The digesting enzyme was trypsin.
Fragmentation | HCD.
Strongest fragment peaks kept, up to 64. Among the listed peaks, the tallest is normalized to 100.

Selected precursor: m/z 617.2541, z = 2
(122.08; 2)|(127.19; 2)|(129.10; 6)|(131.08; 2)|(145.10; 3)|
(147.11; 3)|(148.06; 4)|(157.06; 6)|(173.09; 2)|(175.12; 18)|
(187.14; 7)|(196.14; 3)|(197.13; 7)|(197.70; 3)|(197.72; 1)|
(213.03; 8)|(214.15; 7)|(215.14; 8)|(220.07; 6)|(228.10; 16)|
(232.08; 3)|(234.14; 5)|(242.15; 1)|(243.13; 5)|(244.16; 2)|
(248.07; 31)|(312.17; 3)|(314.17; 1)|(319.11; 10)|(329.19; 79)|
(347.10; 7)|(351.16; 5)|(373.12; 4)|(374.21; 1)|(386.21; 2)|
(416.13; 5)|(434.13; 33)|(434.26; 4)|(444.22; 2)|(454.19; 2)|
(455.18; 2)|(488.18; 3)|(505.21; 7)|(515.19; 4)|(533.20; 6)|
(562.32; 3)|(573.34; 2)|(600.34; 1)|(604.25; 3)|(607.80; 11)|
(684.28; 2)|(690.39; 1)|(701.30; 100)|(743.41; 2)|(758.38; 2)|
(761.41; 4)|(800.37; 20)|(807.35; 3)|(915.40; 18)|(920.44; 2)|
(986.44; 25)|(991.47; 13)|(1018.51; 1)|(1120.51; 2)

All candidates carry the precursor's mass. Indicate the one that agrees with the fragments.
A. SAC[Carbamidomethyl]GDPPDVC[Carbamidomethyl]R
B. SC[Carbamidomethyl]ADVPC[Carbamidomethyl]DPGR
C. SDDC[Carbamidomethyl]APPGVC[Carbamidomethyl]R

B
Totals of matched b and y ions: 3 for A, 13 for B and 1 for C.

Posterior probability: 99%
Fragment ions: {"175.12": "y_1", "197.13": "internal VP", "220.07": "a_2", "232.08": "internal C[Carbamidomethyl]A", "248.07": "b_2", "312.17": "y_3-NH3", "319.11": "b_3", "329.19": "y_3", "347.10": "internal C[Carbamidomethyl]AD", "351.16": "y_6 2+", "373.12": "internal PC[Carbamidomethyl]D", "416.13": "b_4-H2O", "434.13": "b_4", "444.22": "y_4", "505.21": "a_5", "515.19": "b_5-H2O", "533.20": "b_5", "604.25": "y_5", "684.28": "y_6-NH3", "701.30": "y_6", "800.37": "y_7", "915.40": "y_8", "986.44": "y_9"}